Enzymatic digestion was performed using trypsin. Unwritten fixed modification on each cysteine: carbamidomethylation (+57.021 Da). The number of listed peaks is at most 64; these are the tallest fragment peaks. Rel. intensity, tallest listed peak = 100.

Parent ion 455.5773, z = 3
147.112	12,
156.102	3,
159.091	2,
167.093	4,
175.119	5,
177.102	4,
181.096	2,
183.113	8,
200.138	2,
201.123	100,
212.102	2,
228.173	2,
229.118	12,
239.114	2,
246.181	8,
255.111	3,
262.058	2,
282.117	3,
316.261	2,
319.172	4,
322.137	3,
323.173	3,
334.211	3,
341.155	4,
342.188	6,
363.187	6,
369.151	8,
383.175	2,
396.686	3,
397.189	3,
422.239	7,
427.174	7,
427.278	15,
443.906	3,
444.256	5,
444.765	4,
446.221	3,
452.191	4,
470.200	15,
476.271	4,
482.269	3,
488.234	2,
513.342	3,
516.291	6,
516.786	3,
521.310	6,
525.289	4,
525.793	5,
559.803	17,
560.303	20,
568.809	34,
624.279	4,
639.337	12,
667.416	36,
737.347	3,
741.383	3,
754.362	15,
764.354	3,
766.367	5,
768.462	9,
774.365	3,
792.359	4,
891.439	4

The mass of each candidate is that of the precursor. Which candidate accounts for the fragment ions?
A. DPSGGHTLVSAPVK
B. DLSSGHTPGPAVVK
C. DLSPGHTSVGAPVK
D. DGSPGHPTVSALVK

Choice B, DLSSGHTPGPAVVK. Count of matched b and y ions: 3 for A, 9 for B, 5 for C and 2 for D.

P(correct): 99%
Peak labels:
147.11 y1+
200.14 y4-NH3++
201.12 a2+
228.17 y2-H2O+
229.12 b2+
239.11 internal HT
246.18 y2+
282.12 internal SGH
323.17 internal PGPA
334.21 y7++
369.15 internal SSGH
422.24 internal PGPAV
444.26 y9-H2O++
513.34 y5+
516.29 y11-H2O++
521.31 internal PGPAVV
525.29 y11++
525.79 y11++ isotope
559.80 y12-H2O++
560.30 y12-H2O++ isotope
568.81 y12++
667.42 y7+
768.46 y8+